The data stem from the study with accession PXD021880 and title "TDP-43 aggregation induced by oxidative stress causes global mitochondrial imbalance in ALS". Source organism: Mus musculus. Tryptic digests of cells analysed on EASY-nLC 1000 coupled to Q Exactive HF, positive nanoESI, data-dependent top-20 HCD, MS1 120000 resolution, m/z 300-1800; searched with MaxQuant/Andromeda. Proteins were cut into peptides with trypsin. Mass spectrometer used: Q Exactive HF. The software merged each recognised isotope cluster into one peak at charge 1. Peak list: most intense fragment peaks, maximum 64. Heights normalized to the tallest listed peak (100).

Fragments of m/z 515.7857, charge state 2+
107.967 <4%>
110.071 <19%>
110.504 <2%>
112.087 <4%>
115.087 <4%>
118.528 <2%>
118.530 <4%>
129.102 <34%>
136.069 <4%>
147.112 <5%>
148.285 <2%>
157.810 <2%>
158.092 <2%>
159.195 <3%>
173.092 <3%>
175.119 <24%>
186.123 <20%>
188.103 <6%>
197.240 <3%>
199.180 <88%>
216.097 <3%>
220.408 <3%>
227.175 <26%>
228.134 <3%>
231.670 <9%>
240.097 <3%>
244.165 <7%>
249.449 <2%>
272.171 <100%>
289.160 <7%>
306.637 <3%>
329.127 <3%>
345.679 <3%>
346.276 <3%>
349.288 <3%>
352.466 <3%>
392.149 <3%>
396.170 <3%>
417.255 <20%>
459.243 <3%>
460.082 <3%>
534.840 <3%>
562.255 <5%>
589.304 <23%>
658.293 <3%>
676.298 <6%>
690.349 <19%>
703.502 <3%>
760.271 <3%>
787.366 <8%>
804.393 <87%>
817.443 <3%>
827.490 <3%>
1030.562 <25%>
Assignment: LLNTGDNRK (confidence 99%)
Modified residues: none
Theoretical neutral mass: 1029.5567 Da
Error: +0.1 ppm
Intensity explained: 56%
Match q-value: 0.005
Protein: Small ribosomal subunit protein mS39 (Ptcd3, Q14C51)
Location: 438-446
Stretches of unproven order: G5-D6, N7-R8
Ions assigned: 112.087 is immonium R-NH3, 129.102 is y1-H2O+, 147.112 is y1+, 188.103 is int NT-CO, 199.180 is a2+, 216.097 is int NT, 227.175 is b2+, 228.134 is int LN, 345.679 is y6++, 417.255 is y3+, 459.243 is y8++, 589.304 is y5+, 690.349 is y6+, 787.366 is y7-NH3+, 804.393 is y7+, 1030.562 is prec+